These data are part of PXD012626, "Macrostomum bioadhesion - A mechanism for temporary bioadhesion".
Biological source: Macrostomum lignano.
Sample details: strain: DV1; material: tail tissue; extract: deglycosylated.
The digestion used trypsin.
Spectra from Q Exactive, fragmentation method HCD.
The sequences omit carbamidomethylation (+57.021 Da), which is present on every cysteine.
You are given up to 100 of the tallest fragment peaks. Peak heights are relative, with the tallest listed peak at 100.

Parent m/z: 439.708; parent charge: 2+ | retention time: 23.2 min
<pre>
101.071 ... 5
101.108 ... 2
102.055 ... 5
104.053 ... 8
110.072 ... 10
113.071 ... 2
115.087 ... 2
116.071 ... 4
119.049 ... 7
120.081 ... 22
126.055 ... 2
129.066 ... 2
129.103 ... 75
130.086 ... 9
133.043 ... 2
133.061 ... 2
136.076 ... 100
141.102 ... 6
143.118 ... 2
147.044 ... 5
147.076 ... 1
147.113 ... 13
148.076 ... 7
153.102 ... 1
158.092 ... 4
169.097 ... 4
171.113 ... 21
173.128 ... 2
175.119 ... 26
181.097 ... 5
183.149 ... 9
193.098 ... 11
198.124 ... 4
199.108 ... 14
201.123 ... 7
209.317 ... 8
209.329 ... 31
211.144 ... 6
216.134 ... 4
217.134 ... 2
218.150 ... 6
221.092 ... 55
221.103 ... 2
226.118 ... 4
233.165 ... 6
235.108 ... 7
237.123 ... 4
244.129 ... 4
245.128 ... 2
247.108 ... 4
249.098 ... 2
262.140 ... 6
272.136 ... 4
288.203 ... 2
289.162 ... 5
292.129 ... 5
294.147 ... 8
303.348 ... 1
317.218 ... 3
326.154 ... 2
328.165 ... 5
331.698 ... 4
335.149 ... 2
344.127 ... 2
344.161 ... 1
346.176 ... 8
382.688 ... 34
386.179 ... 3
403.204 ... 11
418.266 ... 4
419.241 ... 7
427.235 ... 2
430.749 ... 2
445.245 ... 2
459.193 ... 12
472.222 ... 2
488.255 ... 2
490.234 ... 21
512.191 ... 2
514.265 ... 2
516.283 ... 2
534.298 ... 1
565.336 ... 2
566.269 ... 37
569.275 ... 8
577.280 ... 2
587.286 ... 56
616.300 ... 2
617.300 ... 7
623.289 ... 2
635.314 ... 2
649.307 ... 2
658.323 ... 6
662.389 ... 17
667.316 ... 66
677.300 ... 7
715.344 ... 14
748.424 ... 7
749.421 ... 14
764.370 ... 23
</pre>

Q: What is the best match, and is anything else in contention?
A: YGAPPMDK (confident)

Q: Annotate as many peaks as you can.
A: 147.113 [y1], 262.140 [y2], 490.234 [y4], 587.286 [y5], 294.147 [y5++], 658.323 [y6], 715.344 [y7], 221.092 [b2], 292.129 [b3], 129.103 [y1-H2O], 130.086 [y1-NH3], 244.129 [y2-H2O], 472.222 [y4-H2O], 569.275 [y5-H2O], 193.098 [a2], 226.118 [int. GAP], 326.154 [int. PPM], 344.127 [int. PMD], 101.108 [immonium K], 104.053 [immonium M], 136.076 [immonium Y]

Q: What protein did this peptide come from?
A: acetyl-CoA C-acyltransferase (BOX15_Mlig020026g3, A0A267DFU4), residues 413 to 420 (shared; other genes: 4).

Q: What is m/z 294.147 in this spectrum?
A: The ion at m/z 294.147 is y5++, corresponding to the last 5 residues (PPMDK), charge 2+.

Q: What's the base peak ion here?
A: Peak at m/z 136.076, assigned immonium Y: the immonium ion of tyrosine.

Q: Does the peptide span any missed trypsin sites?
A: Count: 0.